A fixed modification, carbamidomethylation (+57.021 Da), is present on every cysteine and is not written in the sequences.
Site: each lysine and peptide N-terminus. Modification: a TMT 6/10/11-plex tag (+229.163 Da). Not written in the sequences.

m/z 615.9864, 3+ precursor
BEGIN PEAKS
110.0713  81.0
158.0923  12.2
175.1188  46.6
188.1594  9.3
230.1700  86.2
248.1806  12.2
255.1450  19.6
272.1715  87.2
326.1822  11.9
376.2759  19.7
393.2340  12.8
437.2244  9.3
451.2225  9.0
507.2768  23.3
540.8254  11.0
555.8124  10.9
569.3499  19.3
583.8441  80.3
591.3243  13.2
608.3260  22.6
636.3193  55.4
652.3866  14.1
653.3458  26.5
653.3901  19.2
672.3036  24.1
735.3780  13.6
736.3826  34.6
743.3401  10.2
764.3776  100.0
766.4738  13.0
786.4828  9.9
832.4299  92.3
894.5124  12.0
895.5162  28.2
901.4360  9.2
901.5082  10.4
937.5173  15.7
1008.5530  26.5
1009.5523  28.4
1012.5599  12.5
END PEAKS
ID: YNEQHIPGSPFTAR
Confidence in the match: very high, 99%
Modifications: only the fixed ones
Elemental formula: C80[13C]4H125N22[15N]O24
Monoisotopic mass: 1844.9372 Da
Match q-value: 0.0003
Precursor neutral mass: 1844.937 Da
Stretches of unproven order: G8-S9, P10-A13
Fragment ions: 175.1188 y1, 591.3243 y5, 735.3780 y7, 832.4299 y8, 393.2340 b1, 507.2768 b2, 636.3193 b3, 764.3776 b4, 901.4360 b5, 451.2225 b5(2+), 158.0923 y1-NH3, 608.3260 a3, 736.3826 a4, 110.0713 Imm-H, 230.1700 tag ion

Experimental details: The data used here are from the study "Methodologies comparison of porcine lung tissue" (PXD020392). Source organism: Sus scrofa domesticus. Lung proteins extracted by boiling in SDS/NP-40 lysis buffer, BCA and in-gel quantitation, TMT 11-plex labelling, peptide fractionation, Orbitrap LC-MS with MS2, SPS-MS3 or RTS-MS3 acquisition. The sample: material: lung tissue; tmt mix: control and hydrogen sulfide inhalation lung samples; fraction: fraction 4. Digested with trypsin. Instrument: Orbitrap Fusion Lumos; fragmentation: HCD.